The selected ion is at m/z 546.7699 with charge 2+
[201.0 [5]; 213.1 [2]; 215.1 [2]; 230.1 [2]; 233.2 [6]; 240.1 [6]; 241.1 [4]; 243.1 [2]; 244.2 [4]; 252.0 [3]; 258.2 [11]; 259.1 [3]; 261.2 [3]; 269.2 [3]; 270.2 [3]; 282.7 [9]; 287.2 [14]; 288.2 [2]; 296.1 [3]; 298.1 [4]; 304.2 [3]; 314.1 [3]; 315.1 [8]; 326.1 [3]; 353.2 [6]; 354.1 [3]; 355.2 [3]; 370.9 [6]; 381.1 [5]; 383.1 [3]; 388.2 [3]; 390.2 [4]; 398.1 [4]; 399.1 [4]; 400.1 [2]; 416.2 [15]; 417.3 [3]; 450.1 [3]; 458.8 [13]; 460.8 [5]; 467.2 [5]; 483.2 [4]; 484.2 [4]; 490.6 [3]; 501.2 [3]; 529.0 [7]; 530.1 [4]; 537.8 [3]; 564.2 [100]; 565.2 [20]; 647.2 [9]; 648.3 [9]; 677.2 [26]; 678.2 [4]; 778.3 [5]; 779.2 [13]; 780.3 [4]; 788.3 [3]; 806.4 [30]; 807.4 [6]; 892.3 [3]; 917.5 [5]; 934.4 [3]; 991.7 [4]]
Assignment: TGQEIPYER
ID confidence: 99%
Theoretical neutral mass: 1091.5247 Da | Share of listed intensity explained: 57% | Bond coverage: 6 of 8 | Protein: General stress protein 16O (yocK, P80872) | Location: 92-100 | Taxon: Bacillus subtilis | Neutral mass: 1091.525 Da | Order not fixed by the main ion series: T1-G2, E8-R9
What each peak is: 269.2 -> b3-H2O, 282.7 -> y4++, 287.2 -> b3, 304.2 -> y2, 398.1 -> b4-H2O, 399.1 -> b4-NH3, 416.2 -> b4, 417.3 -> b4 isotope, 458.8 -> y7-H2O++, 467.2 -> y3, 564.2 -> y4, 565.2 -> y4 isotope, 677.2 -> y5, 678.2 -> y5 isotope, 788.3 -> y6-H2O, 806.4 -> y6, 807.4 -> y6 isotope, 934.4 -> y7

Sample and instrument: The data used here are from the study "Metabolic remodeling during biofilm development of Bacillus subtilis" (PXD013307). Species: Bacillus subtilis subsp. subtilis NCIB 3610 = ATCC 6051 = DSM 10. Sample details: strain: NCIB 3610; material: pellicle biofilm cells; time: 28 h. For digestion, trypsin was used. Peptides were fragmented with HCD. Fragments were measured at unit resolution, so match them within 0.5 m/z.